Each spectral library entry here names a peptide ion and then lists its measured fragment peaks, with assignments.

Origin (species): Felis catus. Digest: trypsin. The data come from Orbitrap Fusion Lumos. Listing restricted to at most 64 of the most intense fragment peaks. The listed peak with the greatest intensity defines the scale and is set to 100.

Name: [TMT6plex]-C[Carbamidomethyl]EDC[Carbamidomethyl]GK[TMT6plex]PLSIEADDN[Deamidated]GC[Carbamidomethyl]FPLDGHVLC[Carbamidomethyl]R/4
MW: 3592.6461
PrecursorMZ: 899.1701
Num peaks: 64
120.081 40 immonium F
132.834 9
143.668 10
148.120 10
148.168 11
148.201 11
148.208 11
148.217 20
148.225 36
148.243 77
148.252 41
148.261 27
148.269 12
148.277 9
148.286 14
175.119 10 y1
177.887 11
178.820 10
183.149 11
201.548 10
225.715 11
230.170 21 intact tag
244.196 10
297.156 13
334.117 13
376.275 21
435.818 11
448.233 18 y3
533.776 26 y9^2
546.717 12
547.302 20 y4
598.414 24
598.862 14
604.794 98 b6^2
634.272 23 b3
682.342 12
686.336 34
709.864 29 b8^2
741.382 57 y6
744.372 17 b9-H2O^2
753.383 20 b9^2
809.919 32 b10^2
856.408 36 y7
874.442 51 b11^2
909.957 30 b12^2
967.473 32 b13^2
969.485 30 y8
977.443 15
1023.602 13
1024.984 31 b14^2
1026.801 12
1066.546 100 y9
1082.505 28 b15^2
1125.136 13
1145.038 18
1145.515 17
1177.026 44
1191.029 22 b17^2
1202.093 14
1204.785 12
1213.616 24 y10
1250.567 13
1264.566 14 b18^2
1264.759 15
Assignment confidence: strong

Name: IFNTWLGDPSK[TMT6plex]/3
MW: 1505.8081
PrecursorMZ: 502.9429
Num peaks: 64
102.055 10
104.053 11
110.071 20
120.080 35 immonium F
136.075 19
149.044 6
159.091 17 immonium W
167.055 15
175.119 6
178.237 28
182.081 8
187.086 7
198.086 6 int NT-H2O
210.087 6
216.098 8 int NT
230.170 44 intact tag
233.164 24 a2
239.094 8
248.179 7
261.159 16 b2
262.118 9 int FN
272.176 8 int WL-CO
280.683 56 y3^2
281.050 9
299.061 66
300.170 10 int WL
301.244 7
329.239 6
331.668 6
343.254 7
344.976 25
359.029 8
363.201 8
375.202 7 b3
376.275 80 y1
377.237 7
390.201 8
400.276 10
415.036 21
430.284 9
454.280 6
458.239 8 b4-H2O
463.307 68 y2
473.290 12
475.344 6
476.252 6 b4
487.307 9
490.321 8
498.235 7
542.349 11 y3-H2O
546.296 8
556.365 14
560.359 100 y3
627.402 19
629.326 7
634.332 7
642.377 12
644.320 6 b5-H2O
647.337 15
667.348 8
732.409 18 y5
770.499 7
772.483 7
891.443 7
Assignment confidence: very strong

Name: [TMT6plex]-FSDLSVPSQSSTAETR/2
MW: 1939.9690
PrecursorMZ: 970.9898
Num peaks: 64
102.023 4
109.577 5
121.742 6
138.054 7
146.392 8
148.093 6
148.118 6
148.190 6
148.199 6
148.208 6
148.215 14
148.224 25
148.242 57
148.251 30
148.259 16
148.267 8
148.276 6
158.164 6
160.611 6
166.041 7
171.169 7
171.978 7
174.493 7
175.119 12 y1
183.061 6
183.468 7
193.464 7
222.694 7
230.169 52 intact tag
248.181 7
259.138 8 y2-NH3
276.166 29 y2
310.670 8
312.707 9
313.151 10 int PSQ
343.252 10
349.245 10 a1
377.237 19 b1
412.181 8
568.587 7
569.839 8
579.296 75 b3
692.379 25 b4
751.348 11 y7
751.417 12 a5
761.401 23 b5-H2O
779.411 76 b5
823.914 9
850.484 18 a6
860.471 15 b6-H2O
878.479 61 b6
938.983 63
948.978 16
961.984 38 prec-H2O^2
1063.497 100 y10
1162.566 21 y11
1249.593 27 y12
1343.426 9
1362.677 51 y13
1365.694 9
1477.711 10 y14
1547.717 12 y15-NH3
1564.733 20 y15
1784.844 18
Assignment confidence: very strong